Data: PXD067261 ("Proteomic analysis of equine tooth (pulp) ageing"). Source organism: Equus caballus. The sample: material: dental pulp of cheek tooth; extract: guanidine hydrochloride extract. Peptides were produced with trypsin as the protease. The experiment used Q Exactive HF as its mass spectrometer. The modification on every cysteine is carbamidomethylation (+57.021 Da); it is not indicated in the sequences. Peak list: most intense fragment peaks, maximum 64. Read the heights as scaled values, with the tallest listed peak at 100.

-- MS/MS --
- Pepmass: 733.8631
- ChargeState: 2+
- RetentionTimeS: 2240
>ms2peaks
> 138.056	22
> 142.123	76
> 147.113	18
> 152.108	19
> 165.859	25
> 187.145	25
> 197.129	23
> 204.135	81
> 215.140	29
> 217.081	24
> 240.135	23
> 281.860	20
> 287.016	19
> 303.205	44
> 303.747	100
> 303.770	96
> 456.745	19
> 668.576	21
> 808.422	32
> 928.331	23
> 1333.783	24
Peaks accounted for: y1 at 147.113, y2 at 204.135, y3 at 303.205, y7 at 808.422, b2 at 215.140, b2-H2O at 197.129, a2 at 187.145
Rank 1: LTDSNQFQTEVGK - 90%
PTMs: none | Molecular formula: C62H99N17O24 | Calculated mass: 1465.7049 Da | Cleavages seen: 5 of 12 | Protein: Integrin beta (ITGB2, A0A5F5PN54)